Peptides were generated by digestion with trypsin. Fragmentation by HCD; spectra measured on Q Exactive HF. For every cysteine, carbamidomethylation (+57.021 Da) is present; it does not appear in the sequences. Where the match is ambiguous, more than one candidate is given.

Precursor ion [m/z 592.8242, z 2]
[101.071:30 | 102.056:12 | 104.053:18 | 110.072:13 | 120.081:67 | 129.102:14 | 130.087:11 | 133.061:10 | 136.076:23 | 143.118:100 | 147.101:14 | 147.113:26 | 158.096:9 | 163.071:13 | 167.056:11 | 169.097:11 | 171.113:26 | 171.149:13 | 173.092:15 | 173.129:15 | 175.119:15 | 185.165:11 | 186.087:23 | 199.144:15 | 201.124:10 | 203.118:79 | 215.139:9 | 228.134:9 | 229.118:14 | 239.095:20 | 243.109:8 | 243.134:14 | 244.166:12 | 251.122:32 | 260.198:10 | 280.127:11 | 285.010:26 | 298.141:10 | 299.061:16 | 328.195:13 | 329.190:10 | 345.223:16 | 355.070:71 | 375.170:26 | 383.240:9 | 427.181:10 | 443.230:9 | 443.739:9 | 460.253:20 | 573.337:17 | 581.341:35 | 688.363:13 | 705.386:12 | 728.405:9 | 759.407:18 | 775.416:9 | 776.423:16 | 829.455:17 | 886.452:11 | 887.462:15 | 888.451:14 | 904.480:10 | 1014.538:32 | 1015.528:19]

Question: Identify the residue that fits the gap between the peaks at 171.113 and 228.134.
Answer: Gap: 57.021 | Match: glycine (G) | Residue mass: 57.021

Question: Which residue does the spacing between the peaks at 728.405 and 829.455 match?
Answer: Spacing 101.050 -> threonine (T), residue mass 101.048.

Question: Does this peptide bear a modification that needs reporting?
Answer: No modification to report.

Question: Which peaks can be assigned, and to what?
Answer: 147.113 -> y1 +K, 383.240 -> y3 +HV, 581.341 -> y5 +PT, 728.405 -> y6 +F, 829.455 -> y7 +T, 1014.538 -> y10 +GGA, 171.113 -> b2 +GI, 228.134 -> b3 +G, 129.102 -> y1-H2O, 130.087 -> y1-NH3, 143.118 -> a2, 186.087 -> GGA internal, 110.072 -> Imm-H, 120.081 -> Imm-F

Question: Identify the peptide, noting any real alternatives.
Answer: GIGGATFPTHVK
Reliability: 99%

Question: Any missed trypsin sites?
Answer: Missed cleavages: none.

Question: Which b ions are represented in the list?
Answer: b2 and b3.

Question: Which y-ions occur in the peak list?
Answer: y1, y3, y5, y6, y7 and y10.

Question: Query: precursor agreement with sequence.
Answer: Against the calculated m/z of 592.8248, the error is -0.9 ppm.